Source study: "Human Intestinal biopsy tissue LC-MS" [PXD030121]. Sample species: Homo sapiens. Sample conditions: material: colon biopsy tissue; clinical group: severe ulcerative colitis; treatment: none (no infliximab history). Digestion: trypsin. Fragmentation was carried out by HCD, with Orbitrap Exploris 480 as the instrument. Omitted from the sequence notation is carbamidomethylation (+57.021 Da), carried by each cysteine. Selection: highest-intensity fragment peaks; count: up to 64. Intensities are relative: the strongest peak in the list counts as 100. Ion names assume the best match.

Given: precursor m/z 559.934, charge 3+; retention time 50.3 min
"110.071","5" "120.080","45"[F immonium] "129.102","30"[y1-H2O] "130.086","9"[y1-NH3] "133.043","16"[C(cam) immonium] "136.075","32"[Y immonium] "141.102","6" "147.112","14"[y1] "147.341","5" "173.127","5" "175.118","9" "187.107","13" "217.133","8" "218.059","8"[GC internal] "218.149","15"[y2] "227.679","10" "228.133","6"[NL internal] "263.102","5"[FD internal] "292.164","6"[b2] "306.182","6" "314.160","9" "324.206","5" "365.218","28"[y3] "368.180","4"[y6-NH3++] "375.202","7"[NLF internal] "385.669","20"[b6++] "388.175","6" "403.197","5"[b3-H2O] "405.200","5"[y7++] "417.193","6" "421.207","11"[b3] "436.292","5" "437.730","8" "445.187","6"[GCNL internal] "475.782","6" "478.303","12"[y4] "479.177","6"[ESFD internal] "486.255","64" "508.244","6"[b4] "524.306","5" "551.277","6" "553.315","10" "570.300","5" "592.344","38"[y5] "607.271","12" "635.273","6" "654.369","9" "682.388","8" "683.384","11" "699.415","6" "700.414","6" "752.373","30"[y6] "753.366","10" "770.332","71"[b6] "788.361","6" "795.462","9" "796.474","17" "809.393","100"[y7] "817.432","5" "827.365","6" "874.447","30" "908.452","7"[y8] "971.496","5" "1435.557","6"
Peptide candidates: {"YKESFDVGCNLFAK": "firm"}
Chemical formula: C76H112N18O23S
Theoretical neutral mass: 1676.7868 Da
Share of listed intensity explained: 61%
Cleavages seen: 11 of 13
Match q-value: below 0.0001
From protein: Chloride intracellular channel protein 2 (CLIC2, O15247)
Location: 106-119
Protein's organism: Homo sapiens
Observed mass: 1676.780 Da